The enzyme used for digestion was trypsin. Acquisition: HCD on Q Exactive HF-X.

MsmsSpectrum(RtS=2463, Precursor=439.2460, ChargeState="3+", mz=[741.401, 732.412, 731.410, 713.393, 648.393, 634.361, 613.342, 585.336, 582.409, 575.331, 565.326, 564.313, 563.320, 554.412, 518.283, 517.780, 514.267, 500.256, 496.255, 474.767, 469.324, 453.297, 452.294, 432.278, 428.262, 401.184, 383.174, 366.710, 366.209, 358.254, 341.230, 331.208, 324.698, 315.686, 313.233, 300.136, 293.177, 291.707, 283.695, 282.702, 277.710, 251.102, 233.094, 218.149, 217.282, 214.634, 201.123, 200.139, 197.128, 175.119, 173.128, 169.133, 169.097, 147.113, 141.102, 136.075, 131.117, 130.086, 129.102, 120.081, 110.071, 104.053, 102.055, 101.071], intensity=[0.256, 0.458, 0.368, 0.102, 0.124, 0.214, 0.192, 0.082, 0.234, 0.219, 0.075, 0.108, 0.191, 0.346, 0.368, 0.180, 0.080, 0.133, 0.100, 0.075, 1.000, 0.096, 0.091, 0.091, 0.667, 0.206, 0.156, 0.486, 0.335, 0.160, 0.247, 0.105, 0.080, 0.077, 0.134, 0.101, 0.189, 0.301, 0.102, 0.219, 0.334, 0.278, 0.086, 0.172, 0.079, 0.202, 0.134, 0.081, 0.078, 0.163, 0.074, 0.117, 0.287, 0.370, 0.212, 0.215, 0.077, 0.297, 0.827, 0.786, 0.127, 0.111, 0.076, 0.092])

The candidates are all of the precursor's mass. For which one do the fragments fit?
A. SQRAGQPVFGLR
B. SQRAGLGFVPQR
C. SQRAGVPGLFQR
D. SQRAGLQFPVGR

Select D (SQRAGLQFPVGR). For the b and y ions, the match counts are 2 for A, 3 for B, 3 for C and 8 for D.

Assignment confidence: 0.99
Ion assignments:
101.07 → Imm-Q
120.08 → Imm-F
175.12 → y1
214.63 → y4 2+
331.21 → y3
428.26 → y4
500.26 → b5
575.33 → y5
613.34 → b6
741.40 → b7
Probable second peptide in the scan: RALKIPAMTIAK/3 at m/z 438.28, with y1 147.11, y2 218.15, b3 341.23, y4 432.28, b4 469.32, y5 563.32, b5 582.41, y6 634.36, y7 731.41